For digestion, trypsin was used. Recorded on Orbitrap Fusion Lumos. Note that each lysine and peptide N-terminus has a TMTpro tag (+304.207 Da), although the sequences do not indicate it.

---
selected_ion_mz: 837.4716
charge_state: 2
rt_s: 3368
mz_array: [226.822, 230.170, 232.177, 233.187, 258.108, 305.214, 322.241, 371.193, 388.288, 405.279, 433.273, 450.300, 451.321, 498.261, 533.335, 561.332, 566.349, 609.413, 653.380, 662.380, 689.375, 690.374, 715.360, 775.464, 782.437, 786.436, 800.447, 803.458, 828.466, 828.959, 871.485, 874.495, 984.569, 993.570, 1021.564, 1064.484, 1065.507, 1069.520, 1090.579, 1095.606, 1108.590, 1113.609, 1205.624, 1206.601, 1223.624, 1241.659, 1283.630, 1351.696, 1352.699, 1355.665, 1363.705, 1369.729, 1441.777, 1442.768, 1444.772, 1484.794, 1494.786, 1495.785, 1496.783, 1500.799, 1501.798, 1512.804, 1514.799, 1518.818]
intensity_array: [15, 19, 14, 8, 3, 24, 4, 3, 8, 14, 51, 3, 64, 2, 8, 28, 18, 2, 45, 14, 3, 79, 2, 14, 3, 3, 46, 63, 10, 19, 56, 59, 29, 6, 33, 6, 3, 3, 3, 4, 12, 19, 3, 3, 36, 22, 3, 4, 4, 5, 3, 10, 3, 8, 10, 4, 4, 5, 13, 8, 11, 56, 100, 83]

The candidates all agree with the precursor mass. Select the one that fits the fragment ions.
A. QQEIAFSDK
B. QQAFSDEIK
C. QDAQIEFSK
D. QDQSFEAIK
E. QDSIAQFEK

Answer: A

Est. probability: 0.99
Fragment matches: y1 at 451.32, y2 at 566.35, y3 at 653.38, y4 at 800.45, y5 at 871.49, y6 at 984.57, y7 at 1113.61, y8 at 1241.66, b1 at 433.27, b2 at 561.33, b3 at 690.37, b4 at 803.46, b5 at 874.50, b6 at 1021.56, b7 at 1108.59, b8 at 1223.62, y4-H2O at 782.44, y7-H2O at 1095.61, b4-NH3 at 786.44, b7-H2O at 1090.58, b8-NH3 at 1206.60, a1 at 405.28, a2 at 533.34, a3 at 662.38, a4 at 775.46, a6 at 993.57, prec-H2O²⁺ at 828.47, prec-NH3²⁺ at 828.96, QE internal at 258.11, QEI internal at 371.19, whole tag at 305.21